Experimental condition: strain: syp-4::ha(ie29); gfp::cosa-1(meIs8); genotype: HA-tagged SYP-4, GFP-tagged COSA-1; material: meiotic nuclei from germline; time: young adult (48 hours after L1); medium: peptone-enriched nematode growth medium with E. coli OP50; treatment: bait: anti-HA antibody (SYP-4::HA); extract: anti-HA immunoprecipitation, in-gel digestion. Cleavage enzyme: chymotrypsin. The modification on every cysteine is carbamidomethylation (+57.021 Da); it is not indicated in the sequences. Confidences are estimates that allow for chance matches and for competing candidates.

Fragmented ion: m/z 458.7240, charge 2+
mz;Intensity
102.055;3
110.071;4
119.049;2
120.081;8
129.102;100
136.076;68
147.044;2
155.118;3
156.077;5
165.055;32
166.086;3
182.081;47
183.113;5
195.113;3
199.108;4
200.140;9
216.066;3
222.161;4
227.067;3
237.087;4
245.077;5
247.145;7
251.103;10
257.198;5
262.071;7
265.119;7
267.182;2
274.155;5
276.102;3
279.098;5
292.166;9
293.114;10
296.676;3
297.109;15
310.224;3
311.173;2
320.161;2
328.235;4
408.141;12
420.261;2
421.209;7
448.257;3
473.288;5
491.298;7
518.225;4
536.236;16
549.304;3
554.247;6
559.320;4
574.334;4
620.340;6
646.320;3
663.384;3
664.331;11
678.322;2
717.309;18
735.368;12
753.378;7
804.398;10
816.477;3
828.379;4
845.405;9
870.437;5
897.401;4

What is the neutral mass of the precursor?
The m/z less the proton mass (1.00728), all multiplied by 2, is 915.433 Da.

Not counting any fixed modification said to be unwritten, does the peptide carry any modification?
No.

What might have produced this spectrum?
- AKKYEDY (0.99)

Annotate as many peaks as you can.
Imm-E 102.055
Imm-Y 136.076
y1 182.081
b2-NH3 183.113
b2 200.140
y2-H2O 279.098
y2 297.109
b3-H2O 310.224
b3 328.235
y3-H2O 408.141
internal KKY 420.261
internal KYE 421.209
b4-H2O 473.288
b4 491.298
internal KYED 536.236
internal KKYE 549.304
b5 620.340
y5 717.309
b6 735.368
y6-NH3 828.379
y6 845.405

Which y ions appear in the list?
y1, y2, y5 and y6.

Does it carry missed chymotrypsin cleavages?
n = 1; after Y4.

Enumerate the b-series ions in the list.
b2, b3, b4, b5 and b6.

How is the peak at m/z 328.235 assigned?
The ion observed at m/z 328.235 is b3. It represents the first 3 residues (AKK), charge 1+.